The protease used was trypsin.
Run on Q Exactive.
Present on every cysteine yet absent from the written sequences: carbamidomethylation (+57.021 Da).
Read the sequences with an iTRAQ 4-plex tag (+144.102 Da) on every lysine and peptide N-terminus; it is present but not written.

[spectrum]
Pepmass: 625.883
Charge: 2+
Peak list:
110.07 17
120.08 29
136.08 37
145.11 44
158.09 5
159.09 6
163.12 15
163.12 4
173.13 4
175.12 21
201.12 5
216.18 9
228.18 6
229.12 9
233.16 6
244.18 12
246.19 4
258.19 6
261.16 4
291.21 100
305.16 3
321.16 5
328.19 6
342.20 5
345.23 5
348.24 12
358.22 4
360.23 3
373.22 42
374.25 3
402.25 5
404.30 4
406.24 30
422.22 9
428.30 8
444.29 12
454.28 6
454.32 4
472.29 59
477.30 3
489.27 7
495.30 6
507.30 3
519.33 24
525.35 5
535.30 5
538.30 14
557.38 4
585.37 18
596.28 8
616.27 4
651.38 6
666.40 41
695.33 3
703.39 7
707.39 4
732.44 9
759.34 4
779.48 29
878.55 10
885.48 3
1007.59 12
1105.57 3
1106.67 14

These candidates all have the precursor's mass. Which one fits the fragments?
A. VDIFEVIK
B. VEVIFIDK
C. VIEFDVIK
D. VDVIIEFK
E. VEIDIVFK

Option B. How many b and y ions match? 6 for A, 12 for B, 4 for C, 3 for D and 5 for E.

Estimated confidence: very strong
Interpreted peaks: 291.21 y1 | 472.29 b3 | 145.11 whole tag | 373.22 b2 | 666.40 y4 | 406.24 y2 | 779.48 y5 | 120.08 immonium F | 519.33 y3 | 585.37 b4 | 244.18 b1 | 1007.59 y7 | 444.29 a3 | 878.55 y6 | 732.44 b5 | 216.18 a1 | 229.12 int(EV) | 233.16 int(IF-CO) | 454.28 b3-H2O | 345.23 a2 | 342.20 int(EVI) | 201.12 int(EV-CO) | 557.38 a4 | 261.16 int(IF) | 360.23 int(VIF)